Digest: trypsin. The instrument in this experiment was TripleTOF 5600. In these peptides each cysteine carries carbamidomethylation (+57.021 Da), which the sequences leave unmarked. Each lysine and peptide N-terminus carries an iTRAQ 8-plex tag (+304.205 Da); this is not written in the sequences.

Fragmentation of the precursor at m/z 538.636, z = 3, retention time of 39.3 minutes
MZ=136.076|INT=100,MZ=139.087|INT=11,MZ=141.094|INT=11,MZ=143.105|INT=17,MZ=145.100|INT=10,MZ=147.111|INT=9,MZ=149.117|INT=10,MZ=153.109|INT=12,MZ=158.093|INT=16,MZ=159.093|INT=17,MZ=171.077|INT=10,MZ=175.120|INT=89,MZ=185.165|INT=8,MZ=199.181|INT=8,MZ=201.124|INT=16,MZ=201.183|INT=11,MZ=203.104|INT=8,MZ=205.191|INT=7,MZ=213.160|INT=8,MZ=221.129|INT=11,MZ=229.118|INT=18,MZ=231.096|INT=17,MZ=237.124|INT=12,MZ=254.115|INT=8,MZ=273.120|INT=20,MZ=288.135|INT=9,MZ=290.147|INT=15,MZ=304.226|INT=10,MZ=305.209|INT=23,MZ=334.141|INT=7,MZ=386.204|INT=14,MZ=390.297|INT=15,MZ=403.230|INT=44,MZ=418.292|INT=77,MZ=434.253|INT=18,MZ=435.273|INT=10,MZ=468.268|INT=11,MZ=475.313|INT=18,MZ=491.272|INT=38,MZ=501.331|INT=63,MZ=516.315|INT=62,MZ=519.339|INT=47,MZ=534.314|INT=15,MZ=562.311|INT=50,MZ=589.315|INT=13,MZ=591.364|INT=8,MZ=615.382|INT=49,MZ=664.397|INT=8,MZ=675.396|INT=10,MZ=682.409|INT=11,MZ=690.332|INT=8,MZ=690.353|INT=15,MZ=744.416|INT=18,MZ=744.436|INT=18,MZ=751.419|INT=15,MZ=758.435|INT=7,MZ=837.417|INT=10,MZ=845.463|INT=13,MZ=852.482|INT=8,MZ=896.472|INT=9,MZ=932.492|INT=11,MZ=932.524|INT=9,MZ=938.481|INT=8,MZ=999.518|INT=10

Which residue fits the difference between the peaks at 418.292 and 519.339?
Gap: 101.047 | Match: threonine (T) | Residue mass: 101.048

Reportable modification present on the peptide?
Negative.

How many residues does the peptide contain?
The peptide is 11 residues long.

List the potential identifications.
LTYSTEVLLDR
Confidence: secure, 99%

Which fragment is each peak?
Imm-Y at 136.076, y1-NH3 at 158.093, y1 at 175.120, int(VL-CO) at 185.165, int(EV-CO) at 201.124, int(TE-CO) at 203.104, int(VL) at 213.160, int(EV) at 229.118, int(TE) at 231.096, y2-NH3 at 273.120, y2 at 290.147, intact tag at 305.209, y3-NH3 at 386.204, a1 at 390.297, y3 at 403.230, b1 at 418.292, b2-H2O at 501.331, y4 at 516.315, b2 at 519.339, y5 at 615.382, b3-H2O at 664.397, b3 at 682.409, y6 at 744.416, b4-H2O at 751.419, y7 at 845.463, b5-H2O at 852.482, y8 at 932.492, b6 at 999.518